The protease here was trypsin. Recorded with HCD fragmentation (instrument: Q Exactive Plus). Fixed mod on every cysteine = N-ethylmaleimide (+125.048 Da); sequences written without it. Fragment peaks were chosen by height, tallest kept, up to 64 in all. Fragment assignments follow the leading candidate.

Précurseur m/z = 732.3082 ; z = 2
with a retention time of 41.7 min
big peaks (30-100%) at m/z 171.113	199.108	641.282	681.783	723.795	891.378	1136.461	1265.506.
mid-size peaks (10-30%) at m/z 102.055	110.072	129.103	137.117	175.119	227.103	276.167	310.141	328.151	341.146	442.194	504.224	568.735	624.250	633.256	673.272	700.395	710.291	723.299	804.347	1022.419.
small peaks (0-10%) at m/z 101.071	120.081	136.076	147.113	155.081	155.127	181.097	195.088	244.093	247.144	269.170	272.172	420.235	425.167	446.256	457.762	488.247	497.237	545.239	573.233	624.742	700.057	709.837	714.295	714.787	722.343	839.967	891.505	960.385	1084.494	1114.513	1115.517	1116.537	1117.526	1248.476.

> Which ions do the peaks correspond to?
| m/z | ion |
|---|---|
| 102.055 | imm. E |
| 110.072 | imm. H |
| 136.076 | imm. Y |
| 171.113 | a(2) |
| 175.119 | y(1) |
| 181.097 | b(2)-18 |
| 199.108 | b(2) |
| 227.103 | int. PE |
| 244.093 | int. EN |
| 276.167 | y(2) |
| 310.141 | b(3)-18 |
| 328.151 | b(3) |
| 341.146 | int. PEN |
| 425.167 | b(4)-17 |
| 442.194 | b(4) |
| 504.224 | y(3) |
| 545.239 | a(5) |
| 568.735 | y(8)^2+ |
| 573.233 | b(5) |
| 624.742 | y(9)-17^2+ |
| 633.256 | y(9)^2+ |
| 641.282 | y(4) |
| 673.272 | y(10)-17^2+ |
| 681.783 | y(10)^2+ |
| 723.299 | parent-18^2+ |
| 723.795 | parent-17^2+ |
| 804.347 | y(5) |
| 891.378 | y(6) |
| 960.385 | b(8) |
| 1022.419 | y(7) |
| 1136.461 | y(8) |
| 1248.476 | y(9)-17 |
| 1265.506 | y(9) |

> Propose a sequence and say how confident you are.
TPENMSYHCTR
Confidence: 0.99

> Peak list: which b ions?
b2, b3, b4, b5 and b8.

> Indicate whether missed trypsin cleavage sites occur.
The peptide contains none.